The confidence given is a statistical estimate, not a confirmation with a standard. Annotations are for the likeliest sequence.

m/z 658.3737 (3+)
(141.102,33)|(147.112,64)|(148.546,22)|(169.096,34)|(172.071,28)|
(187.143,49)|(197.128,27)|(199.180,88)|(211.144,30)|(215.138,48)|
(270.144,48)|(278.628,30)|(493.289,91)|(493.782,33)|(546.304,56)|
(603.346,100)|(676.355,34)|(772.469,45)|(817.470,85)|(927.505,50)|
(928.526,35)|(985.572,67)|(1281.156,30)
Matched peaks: 147.112: y(1) +K, 603.346: y(6), 817.470: y(8) +TI, 985.572: y(10) +PA, 493.289: y(10)^2, 172.071: b(1) +(+57.02)-N, 546.304: b(4) +FKV, 772.469: b(6) +IL, 141.102: int. PA-28, 169.096: int. PA, 187.143: int. TI-28, 197.128: int. TI-18, 215.138: int. TI, 270.144: int. PAT
Proposed peptide: (+57.02)-NFKVILSEPATITNAAVK [35%]
Observed mass: 1972.099 Da

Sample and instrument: Sample organism: Flavobacterium johnsoniae. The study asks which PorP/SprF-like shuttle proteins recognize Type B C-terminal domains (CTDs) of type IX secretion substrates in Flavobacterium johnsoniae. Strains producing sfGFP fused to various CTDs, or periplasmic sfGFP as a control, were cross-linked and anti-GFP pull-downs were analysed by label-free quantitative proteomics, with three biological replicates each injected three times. Experimental condition: strain: CJ1827 (streptomycin-resistant derivative of ATCC 17061); material: cell lysate; medium: Casitone Yeast Extract (CYE); extract: anti-GFP co-immunoprecipitation after DSSO cross-linking. The protease here was trypsin. Data were collected on Q Exactive Plus. Charge deconvolution was applied to those fragments whose charge was readable.